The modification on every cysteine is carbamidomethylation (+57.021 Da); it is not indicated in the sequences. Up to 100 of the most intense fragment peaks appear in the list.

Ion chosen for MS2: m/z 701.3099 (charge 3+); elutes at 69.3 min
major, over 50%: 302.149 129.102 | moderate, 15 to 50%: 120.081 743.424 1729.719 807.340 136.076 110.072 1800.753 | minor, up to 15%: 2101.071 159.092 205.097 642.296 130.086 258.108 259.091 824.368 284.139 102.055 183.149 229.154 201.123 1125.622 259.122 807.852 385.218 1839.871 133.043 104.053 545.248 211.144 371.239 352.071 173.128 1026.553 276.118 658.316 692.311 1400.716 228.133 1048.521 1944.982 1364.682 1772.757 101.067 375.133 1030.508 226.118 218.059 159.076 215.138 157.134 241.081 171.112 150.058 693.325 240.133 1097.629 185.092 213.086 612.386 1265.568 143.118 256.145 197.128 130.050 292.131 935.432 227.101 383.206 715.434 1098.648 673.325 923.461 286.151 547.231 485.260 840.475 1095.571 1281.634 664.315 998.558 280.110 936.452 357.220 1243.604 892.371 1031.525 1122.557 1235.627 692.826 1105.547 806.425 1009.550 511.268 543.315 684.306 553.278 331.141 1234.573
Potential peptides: {"REVCFDKLGCFSDDAPW": "99%"}
Mods: only the fixed ones
Calculated mass: 2100.9033 Da
Precursor error: +2.2 ppm
Bond coverage: 13 of 16
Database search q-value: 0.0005
What each peak is:
* 302.149 = y2
* 120.081 = F immonium
* 1729.719 = b14
* 807.340 = b6
* 1800.753 = b15
* 159.092 = W immonium
* 205.097 = y1
* 284.139 = y2-H2O
* 102.055 = E immonium
* 807.852 = b13^2
* 385.218 = b3
* 133.043 = C(cam) immonium
* 545.248 = b4
* 692.311 = b5
* 1048.521 = b8
* 1772.757 = a15
* 1030.508 = b8-H2O
* 1265.568 = b10
* 935.432 = b7
* 286.151 = b2
* 357.220 = a3
* 892.371 = b15-NH3^2
* 1105.547 = b9
* 553.278 = b9^2
* 331.141 = int(LGC)

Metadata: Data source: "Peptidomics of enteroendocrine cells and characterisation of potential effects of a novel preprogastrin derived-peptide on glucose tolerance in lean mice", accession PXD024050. In terms of species, the sample is from Mus musculus. FACS-sorted cells or tissue homogenised in 6 M guanidine HCl, 80% acetonitrile precipitation, HLB µElution SPE, reduction and alkylation; nano-flow LC-MS/MS on Q Exactive Plus, data-dependent acquisition, PEAKS identification. Keep in mind that nobody digested this sample with a protease before measuring it.